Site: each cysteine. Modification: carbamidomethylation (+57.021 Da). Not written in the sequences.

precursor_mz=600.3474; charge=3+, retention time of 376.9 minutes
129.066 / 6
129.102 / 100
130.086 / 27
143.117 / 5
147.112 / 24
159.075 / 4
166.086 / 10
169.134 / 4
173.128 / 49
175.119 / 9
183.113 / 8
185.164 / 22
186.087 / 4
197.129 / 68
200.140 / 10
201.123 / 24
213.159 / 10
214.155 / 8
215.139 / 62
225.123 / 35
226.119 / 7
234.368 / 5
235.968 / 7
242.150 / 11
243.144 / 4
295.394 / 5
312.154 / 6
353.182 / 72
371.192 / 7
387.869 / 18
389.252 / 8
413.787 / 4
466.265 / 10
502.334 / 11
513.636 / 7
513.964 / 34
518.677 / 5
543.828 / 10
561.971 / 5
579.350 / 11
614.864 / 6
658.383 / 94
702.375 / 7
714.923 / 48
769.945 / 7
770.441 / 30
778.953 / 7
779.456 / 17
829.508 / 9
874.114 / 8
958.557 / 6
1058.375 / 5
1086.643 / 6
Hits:
- ELQISAAKEIDVLNKK | very high, 99%
PTMs: none
Calculated monoisotopic mass: 1798.0200 Da
Error: +0.2 ppm
Intensity explained: 75%
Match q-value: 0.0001
Residues the ladder does not order: E1-L2, I10-V12, N14-K15
Assigned peaks:
129.066 / 6 "?"
129.102 / 100 "y1-H2O"
130.086 / 27 "y1-NH3"
143.117 / 5 "?"
147.112 / 24 "y1"
159.075 / 4 "SA internal"
166.086 / 10 "?"
169.134 / 4 "?"
173.128 / 49 "IS-CO internal"
175.119 / 9 "?"
183.113 / 8 "IS-H2O internal"
185.164 / 22 "VL-CO internal"
186.087 / 4 "?"
197.129 / 68 "?"
200.140 / 10 "AK internal"
201.123 / 24 "IS internal"
213.159 / 10 "VL internal"
214.155 / 8 "LQ-CO internal"
215.139 / 62 "a2"
225.123 / 35 "b2-H2O"
226.119 / 7 "?"
234.368 / 5 "?"
235.968 / 7 "?"
242.150 / 11 "LQ internal"
243.144 / 4 "NK internal"
295.394 / 5 "?"
312.154 / 6 "?"
353.182 / 72 "b3-H2O"
371.192 / 7 "b3"
387.869 / 18 "?"
389.252 / 8 "y3"
413.787 / 4 "?"
466.265 / 10 "b4-H2O"
502.334 / 11 "y4"
513.636 / 7 "?"
513.964 / 34 "?"
518.677 / 5 "?"
543.828 / 10 "y9++"
561.971 / 5 "?"
579.350 / 11 "y10++"
614.864 / 6 "y11++"
658.383 / 94 "y12++"
702.375 / 7 "?"
714.923 / 48 "y13++"
769.945 / 7 "y14-H2O++"
770.441 / 30 "y14-NH3++"
778.953 / 7 "y14++"
779.456 / 17 "?"
829.508 / 9 "y7"
874.114 / 8 "?"
958.557 / 6 "y8"
1058.375 / 5 "?"
1086.643 / 6 "y9"

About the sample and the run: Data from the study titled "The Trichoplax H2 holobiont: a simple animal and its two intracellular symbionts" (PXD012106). The biological material was derived from Trichoplax sp. H2. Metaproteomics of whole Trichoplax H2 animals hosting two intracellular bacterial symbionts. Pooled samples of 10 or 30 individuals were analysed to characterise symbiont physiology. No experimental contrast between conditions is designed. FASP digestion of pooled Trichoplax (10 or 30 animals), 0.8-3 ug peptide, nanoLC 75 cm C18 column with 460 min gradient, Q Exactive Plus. Experimental condition: material: whole animals. Proteins were cut into peptides with trypsin. Fragmentation method: HCD.